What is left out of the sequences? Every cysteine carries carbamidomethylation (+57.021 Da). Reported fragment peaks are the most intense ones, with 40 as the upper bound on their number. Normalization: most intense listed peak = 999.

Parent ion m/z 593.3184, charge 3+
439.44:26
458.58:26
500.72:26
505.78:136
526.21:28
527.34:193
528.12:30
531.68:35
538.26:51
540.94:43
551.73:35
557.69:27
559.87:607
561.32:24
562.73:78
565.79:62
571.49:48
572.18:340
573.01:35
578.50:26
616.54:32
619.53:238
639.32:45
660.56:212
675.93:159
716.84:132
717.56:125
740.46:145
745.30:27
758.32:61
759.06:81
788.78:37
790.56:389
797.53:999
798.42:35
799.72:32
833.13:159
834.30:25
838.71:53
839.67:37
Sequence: LANELLDVEDKVYTR
Reliability: 0.99
Next best: none in contention
Mods: none; Elemental formula: C78H128N20O27; Theoretical neutral mass: 1776.9258 Da; Error: +4.3 ppm; From protein: UDP-glucose 6-dehydrogenase (C8U37_10235, A0A2T5IQ34); Organism: Trichococcus patagoniensis; Measured neutral mass: 1776.933 Da; Residues the ladder does not order: L6-K11, V12-R15
Annotated peaks: y13(2+) = 797.53, y10(2+) = 619.53, y11(2+) = 675.93, y14(2+) = 833.13, y12(2+) = 740.46, y4 = 538.26

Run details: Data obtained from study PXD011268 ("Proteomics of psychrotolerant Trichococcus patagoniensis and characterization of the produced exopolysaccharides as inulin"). The origin of the sample is Trichococcus patagoniensis. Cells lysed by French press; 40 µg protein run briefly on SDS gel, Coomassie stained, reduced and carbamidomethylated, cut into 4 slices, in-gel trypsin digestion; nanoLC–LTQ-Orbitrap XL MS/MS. The sample: strain: DSM 18806T; material: cells; treatment: growth at 30 °C; extract: French press lysate, in-gel tryptic digest; fraction: gel slice b. Digestion of the proteins employed trypsin. The fragments were produced by CID. Fragment m/z values are accurate only to about 0.5.